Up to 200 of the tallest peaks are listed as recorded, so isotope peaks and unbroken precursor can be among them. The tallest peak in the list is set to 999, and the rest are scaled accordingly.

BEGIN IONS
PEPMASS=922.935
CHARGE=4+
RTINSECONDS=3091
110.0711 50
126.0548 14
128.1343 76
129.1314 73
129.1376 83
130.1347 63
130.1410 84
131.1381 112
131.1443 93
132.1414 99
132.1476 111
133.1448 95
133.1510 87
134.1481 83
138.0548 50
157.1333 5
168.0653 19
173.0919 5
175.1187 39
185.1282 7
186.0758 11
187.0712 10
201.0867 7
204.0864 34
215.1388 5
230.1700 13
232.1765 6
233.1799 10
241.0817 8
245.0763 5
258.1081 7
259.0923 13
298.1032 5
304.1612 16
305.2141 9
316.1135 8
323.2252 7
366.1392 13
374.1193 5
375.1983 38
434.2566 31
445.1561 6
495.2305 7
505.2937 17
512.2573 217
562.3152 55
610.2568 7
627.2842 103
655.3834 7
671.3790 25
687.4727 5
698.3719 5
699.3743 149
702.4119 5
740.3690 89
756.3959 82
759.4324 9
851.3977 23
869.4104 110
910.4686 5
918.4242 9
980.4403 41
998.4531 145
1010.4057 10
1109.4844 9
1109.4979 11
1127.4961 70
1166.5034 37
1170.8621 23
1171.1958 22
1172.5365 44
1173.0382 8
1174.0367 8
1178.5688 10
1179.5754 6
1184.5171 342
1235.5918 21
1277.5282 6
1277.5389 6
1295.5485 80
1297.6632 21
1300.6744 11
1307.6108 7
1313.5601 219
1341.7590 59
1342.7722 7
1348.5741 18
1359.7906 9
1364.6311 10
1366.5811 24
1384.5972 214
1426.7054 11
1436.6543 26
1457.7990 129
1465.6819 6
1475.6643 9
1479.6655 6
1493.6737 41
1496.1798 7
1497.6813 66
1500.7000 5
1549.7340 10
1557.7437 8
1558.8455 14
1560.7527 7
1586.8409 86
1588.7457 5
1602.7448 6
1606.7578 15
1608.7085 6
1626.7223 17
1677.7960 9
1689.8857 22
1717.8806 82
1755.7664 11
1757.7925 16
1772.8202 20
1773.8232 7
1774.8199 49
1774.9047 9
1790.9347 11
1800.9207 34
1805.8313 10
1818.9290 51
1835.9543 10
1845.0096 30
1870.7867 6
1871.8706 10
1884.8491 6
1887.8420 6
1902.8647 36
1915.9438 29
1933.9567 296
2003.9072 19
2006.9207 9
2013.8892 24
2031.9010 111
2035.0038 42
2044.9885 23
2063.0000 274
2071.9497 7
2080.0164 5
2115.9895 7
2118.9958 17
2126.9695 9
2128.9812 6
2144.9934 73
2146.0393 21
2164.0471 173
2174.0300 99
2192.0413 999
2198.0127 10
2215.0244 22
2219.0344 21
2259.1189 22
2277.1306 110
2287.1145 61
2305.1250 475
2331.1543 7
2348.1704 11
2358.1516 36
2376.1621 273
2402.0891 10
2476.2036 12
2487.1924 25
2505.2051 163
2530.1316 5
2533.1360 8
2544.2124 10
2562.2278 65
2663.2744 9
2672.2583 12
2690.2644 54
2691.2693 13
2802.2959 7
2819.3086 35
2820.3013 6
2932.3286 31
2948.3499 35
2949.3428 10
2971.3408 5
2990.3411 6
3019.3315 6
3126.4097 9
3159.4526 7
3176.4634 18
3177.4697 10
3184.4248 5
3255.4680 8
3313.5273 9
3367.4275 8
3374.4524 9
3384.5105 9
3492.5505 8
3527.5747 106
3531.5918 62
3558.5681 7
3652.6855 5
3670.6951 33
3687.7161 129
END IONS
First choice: (tmtpro)-EAGHGPGK(tmtpro)DEMTDEELAEGEEEIDHAER [confident]
Modified residues: a TMTpro tag on the N-terminus and a TMTpro tag on K8
Theoretical neutral mass: 3687.7092 Da
Share of listed intensity explained: 79%
Backbone bonds with an ion: 25 of 27
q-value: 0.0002
Protein match: Plasma membrane calcium-transporting ATPase 3 (Atp2b3, Q64568)
Residues: 1068-1095
Taxon: Rattus norvegicus
Stretches of unproven order: P6-G7, K8-D9
Marked peaks: 110.0711 is H immonium | 128.1343 is reporter | 129.1314 is reporter | 129.1376 is reporter | 130.1347 is reporter | 130.1410 is reporter | 131.1381 is reporter | 131.1443 is reporter | 132.1414 is reporter | 132.1476 is reporter | 133.1448 is reporter | 133.1510 is reporter | 134.1481 is reporter | 157.1333 is int(LA-CO) | 173.0919 is int(AE-CO) | 175.1187 is y1 | 185.1282 is int(LA) | 187.0712 is int(EG) | 201.0867 is int(AE) | 241.0817 is int(EE-H2O) | 245.0763 is int(DE) | 258.1081 is int(AEG) | 259.0923 is int(EE) | 298.1032 is int(EGE-H2O) | 304.1612 is y2 | 305.2141 is cleaved tag | 316.1135 is int(EGE) | 374.1193 is int(DEE) | 375.1983 is y3 | 434.2566 is b1 | 445.1561 is int(EGEE) | 495.2305 is y4-NH3 | 505.2937 is b2 | 512.2573 is y4 | 562.3152 is b3 | 610.2568 is y5-NH3 | 627.2842 is y5 | 671.3790 is a4 | 699.3743 is b4 | 702.4119 is int(PGK(tmtpro)D) | 740.3690 is y6 | 756.3959 is b5 | 851.3977 is y7-H2O | 869.4104 is y7 | 910.4686 is b7 | 918.4242 is precursor-H2O⁴⁺ | 980.4403 is y8-H2O | 998.4531 is y8 | 1109.4844 is y9-H2O | 1127.4961 is y9 | 1166.5034 is y10-H2O | 1184.5171 is y10 | 1295.5485 is y11-H2O | 1313.5601 is y11 | 1366.5811 is y12-H2O | 1384.5972 is y12 | 1457.7990 is b9 | 1479.6655 is y13-H2O | 1497.6813 is y13 | 1558.8455 is a10 | 1586.8409 is b10 | 1608.7085 is y14-H2O | 1626.7223 is y14 | 1689.8857 is a11 | 1717.8806 is b11 | 1755.7664 is y15 | 1757.7925 is b27²⁺ | 1790.9347 is a12 | 1800.9207 is b12-H2O | 1818.9290 is b12 | 1870.7867 is y16 | 1915.9438 is b13-H2O | 1933.9567 is b13 | 2035.0038 is a14 | 2044.9885 is b14-H2O | 2063.0000 is b14 | 2164.0471 is a15 | 2174.0300 is b15-H2O | 2192.0413 is b15 | 2277.1306 is a16 | 2287.1145 is b16-H2O | 2305.1250 is b16 | 2348.1704 is a17 | 2358.1516 is b17-H2O | 2376.1621 is b17 | 2487.1924 is b18-H2O | 2505.2051 is b18 | 2544.2124 is b19-H2O | 2562.2278 is b19 | 2802.2959 is b21-H2O | 2932.3286 is b22-NH3 | 2990.3411 is y24 | 3159.4526 is b24-H2O | 3184.4248 is y26 | 3255.4680 is y27

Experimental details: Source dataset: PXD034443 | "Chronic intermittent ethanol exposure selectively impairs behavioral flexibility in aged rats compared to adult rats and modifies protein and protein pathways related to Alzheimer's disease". The material is from Rattus norvegicus. Sample conditions: material: hippocampus; time: aged (70 weeks old at start); tmt mix: ethanol gavage and water gavage rats; fraction: 1. The enzyme used for digestion was trypsin. Acquired on Q Exactive HF.